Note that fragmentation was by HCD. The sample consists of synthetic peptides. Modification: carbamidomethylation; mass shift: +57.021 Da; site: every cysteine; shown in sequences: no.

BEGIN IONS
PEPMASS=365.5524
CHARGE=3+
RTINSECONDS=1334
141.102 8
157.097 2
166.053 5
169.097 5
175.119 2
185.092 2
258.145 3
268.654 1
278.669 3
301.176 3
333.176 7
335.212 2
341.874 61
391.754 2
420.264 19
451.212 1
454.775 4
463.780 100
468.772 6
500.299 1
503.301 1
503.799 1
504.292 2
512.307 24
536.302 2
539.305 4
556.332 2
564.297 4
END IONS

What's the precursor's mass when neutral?
Take the m/z, subtract 1.00728, multiply what remains by 3, and you get 1093.635 Da.

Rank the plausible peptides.
  APSGLLPQRR (99%)

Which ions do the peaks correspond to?
463.780 (y8++), 341.874 (y9+++), 512.307 (y9++), 420.264 (y7++), 141.102 (a2), 169.097 (b2), 539.305 (y4-NH3), 454.775 (y8-H2O++), 258.145 (SGL internal), 278.669 (y4++), 335.212 (y5++), 391.754 (y6++), 556.332 (y4), 175.119 (y1), 157.097 (PS-CO internal), 185.092 (PS internal), 503.799 (y9-H2O++ 13C), 503.301 (y9-H2O++)